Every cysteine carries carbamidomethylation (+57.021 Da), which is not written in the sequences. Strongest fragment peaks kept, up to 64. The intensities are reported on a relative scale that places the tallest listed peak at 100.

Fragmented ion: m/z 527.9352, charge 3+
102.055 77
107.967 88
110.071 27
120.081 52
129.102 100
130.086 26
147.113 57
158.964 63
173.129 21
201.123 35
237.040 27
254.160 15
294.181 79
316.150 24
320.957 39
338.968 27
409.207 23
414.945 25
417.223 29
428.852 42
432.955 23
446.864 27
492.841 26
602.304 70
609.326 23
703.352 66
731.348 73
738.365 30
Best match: RPYANELETVDFK (prob. 99%)
Modified residues: none; Formula: C71H108N18O23; Monoisotopic mass: 1580.7835 Da; Bond coverage: 9 of 12; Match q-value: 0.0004; Stretches of unproven order: R1-P2, A4-N5, T9-V10
Peaks accounted for:
102.055 77 imm E
107.967 88 ?
110.071 27 ?
120.081 52 imm F
129.102 100 y1-H2O+
130.086 26 y1-NH3+
147.113 57 y1+
158.964 63 ?
173.129 21 ?
201.123 35 ?
237.040 27 ?
254.160 15 b2+
294.181 79 y2+
316.150 24 int(TVD)
320.957 39 ?
338.968 27 ?
409.207 23 y3+
414.945 25 ?
417.223 29 b3+
428.852 42 ?
432.955 23 ?
446.864 27 ?
492.841 26 ?
602.304 70 b5+
609.326 23 y5+
703.352 66 a6+
731.348 73 b6+
738.365 30 y6+

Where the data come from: Organism(s): Rattus norvegicus. Proteolytic enzyme: trypsin.